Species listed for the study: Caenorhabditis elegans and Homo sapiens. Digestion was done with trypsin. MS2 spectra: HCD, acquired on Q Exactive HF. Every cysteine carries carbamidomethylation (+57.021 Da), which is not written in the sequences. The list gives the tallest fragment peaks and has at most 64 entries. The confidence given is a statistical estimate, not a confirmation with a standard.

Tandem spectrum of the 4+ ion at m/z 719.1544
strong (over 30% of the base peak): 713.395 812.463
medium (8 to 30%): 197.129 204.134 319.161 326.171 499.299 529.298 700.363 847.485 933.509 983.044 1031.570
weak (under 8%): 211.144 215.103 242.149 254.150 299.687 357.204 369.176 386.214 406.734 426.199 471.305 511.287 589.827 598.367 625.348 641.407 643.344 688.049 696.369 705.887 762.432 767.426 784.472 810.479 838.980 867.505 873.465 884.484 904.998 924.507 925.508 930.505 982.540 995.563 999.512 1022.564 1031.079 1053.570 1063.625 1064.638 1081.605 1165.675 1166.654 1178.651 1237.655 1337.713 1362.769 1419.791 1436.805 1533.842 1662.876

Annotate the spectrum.
int. VP 197.129
y2+ 204.134
int. PI 211.144
int. VD 215.103
int. GAI 242.149
int. PVG 254.150
b6++ 299.687
y3+ 319.161
int. PID 326.171
b7++ 357.204
int. PVGD 369.176
b4+ 386.214
b8++ 406.734
int. PVGDG 426.199
a5+ 471.305
b5+ 499.299
y5-H2O+ 511.287
y5+ 529.298
b6+ 598.367
y6+ 643.344
y21+++ 688.049
b7-NH3+ 696.369
y7+ 700.363
y14++ 705.887
b7+ 713.395
y15++ 762.432
a8+ 784.472
b8+ 812.463
b17++ 838.980
y17++ 847.485
y9+ 884.484
y18++ 904.998
y19-H2O++ 924.507
y19++ 933.509
y20++ 983.044
b20++ 995.563
y10+ 999.512
b21-NH3++ 1022.564
b21++ 1031.079
y21++ 1031.570
b13+ 1237.655

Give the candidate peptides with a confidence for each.
1) RTGAIVDVPVGDGLLGRVVDALGNPIDGK: firm, 99%

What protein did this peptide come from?
ATP synthase subunit alpha, mitochondrial (atp-1, Q9XXK1, Caenorhabditis elegans), residues 118 to 146.